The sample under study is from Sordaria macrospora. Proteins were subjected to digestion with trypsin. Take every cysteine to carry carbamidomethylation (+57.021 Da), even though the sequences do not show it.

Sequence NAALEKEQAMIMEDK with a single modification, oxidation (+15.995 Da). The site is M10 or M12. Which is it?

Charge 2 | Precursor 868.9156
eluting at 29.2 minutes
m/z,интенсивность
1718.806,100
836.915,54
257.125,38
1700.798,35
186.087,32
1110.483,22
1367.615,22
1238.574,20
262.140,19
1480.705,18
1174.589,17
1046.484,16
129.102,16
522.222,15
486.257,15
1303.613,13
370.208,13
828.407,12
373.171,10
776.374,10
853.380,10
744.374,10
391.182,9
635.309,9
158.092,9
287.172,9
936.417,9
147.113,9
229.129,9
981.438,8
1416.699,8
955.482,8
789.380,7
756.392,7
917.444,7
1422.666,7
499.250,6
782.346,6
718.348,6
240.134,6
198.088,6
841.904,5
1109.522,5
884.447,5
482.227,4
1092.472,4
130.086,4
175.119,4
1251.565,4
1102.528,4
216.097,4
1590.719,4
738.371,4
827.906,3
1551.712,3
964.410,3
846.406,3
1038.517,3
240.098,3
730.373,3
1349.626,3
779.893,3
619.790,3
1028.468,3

The residue carrying it is M10: NAALEKEQAM(+15.99)IMEDK. Ion(s) y4 at 522.222, y5 at 635.309 and b10 at 1102.528: match for M10, no match for M12.

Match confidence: 0.99
Peak identities:
147.113 y1
262.140 y2
391.182 y3
522.222 y4
635.309 y5
782.346 y6
853.380 y7
981.438 y8
1110.483 y9
1238.574 y10
619.790 y10 2+
1367.615 y11
1480.705 y12
776.374 y13 2+
186.087 b2
257.125 b3
370.208 b4
499.250 b5
756.392 b7
884.447 b8
955.482 b9
1102.528 b10
1590.719 b14
129.102 y1-H2O
130.086 y1-NH3
373.171 y3-H2O
718.348 y6-CH4SO
789.380 y7-CH4SO
917.444 y8-CH4SO
964.410 y8-NH3
1046.484 y9-CH4SO
1092.472 y9-H2O
1303.613 y11-CH4SO
1416.699 y12-CH4SO
744.374 y13-CH4SO 2+
240.098 b3-NH3
482.227 b5-NH3
738.371 b7-H2O
1038.517 b10-CH4SO
158.092 a2
229.129 a3
836.915 p-CH4SO 2+